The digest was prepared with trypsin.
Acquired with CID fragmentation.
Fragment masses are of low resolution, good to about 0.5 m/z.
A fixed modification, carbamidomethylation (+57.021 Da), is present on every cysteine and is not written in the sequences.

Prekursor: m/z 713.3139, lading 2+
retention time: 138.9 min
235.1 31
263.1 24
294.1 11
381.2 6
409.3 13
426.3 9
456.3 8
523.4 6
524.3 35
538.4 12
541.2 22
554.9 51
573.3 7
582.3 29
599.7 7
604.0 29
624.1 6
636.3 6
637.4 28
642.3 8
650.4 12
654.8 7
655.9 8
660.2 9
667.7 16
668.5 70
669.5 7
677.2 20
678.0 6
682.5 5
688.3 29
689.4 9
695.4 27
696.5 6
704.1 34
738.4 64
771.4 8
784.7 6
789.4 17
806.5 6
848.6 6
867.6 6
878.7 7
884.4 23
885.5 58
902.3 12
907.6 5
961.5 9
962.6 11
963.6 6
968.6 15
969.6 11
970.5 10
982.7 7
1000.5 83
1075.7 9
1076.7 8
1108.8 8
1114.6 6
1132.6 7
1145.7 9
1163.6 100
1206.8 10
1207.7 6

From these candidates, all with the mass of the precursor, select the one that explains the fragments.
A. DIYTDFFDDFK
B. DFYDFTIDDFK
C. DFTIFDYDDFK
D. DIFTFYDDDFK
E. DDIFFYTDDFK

Option B.

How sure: secure
Marked peaks: y9 (1163.6), y8 (1000.5), y6 (738.4), y7 (885.5), y4 (524.3), parent-H2O^2 (704.1), a2 (235.1), b5 (688.3), y9^2 (582.3), y5 (637.4), b2 (263.1), b7-H2O (884.4), b4 (541.2), b6 (789.4), y3 (409.3), y2 (294.1), b3 (426.3), b5 13C (689.4), y10^2 (655.9), b6-H2O (771.4), y9-H2O^2 (573.3), b9 (1132.6), b4-H2O (523.4), b9-H2O (1114.6), y7-H2O (867.6)